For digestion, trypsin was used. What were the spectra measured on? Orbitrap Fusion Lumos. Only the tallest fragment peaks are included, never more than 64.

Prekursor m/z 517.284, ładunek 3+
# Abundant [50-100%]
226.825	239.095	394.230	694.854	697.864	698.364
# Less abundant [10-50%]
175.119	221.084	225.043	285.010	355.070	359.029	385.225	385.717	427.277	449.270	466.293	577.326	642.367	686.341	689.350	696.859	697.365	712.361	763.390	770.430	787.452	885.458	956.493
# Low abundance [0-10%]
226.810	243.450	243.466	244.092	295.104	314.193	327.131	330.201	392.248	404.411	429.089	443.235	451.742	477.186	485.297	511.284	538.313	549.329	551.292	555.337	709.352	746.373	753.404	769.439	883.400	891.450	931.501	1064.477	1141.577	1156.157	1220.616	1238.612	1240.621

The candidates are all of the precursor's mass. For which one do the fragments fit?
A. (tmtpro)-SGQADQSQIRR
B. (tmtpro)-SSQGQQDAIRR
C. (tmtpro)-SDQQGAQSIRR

Candidate A.

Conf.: 99%
Ions assigned: y1 (175.12) | y5²⁺ (330.20) | y6 (787.45) | y6²⁺ (394.23) | y7²⁺ (451.74) | y9²⁺ (551.29) | b1 (392.25) | b2 (449.27) | b3 (577.33) | b5 (763.39) | b6 (891.45) | y2-NH3 (314.19) | y3-NH3 (427.28) | y4-NH3 (555.34) | y5-NH3 (642.37) | y6-H2O (769.44) | y6-NH3 (770.43) | y6-H2O²⁺ (385.23) | y6-NH3²⁺ (385.72) | y7-NH3 (885.46) | y7-NH3²⁺ (443.24) | y8-NH3 (956.49) | y10-NH3 (1141.58) | a3 (549.33) | precursor-H2O³⁺ (511.28)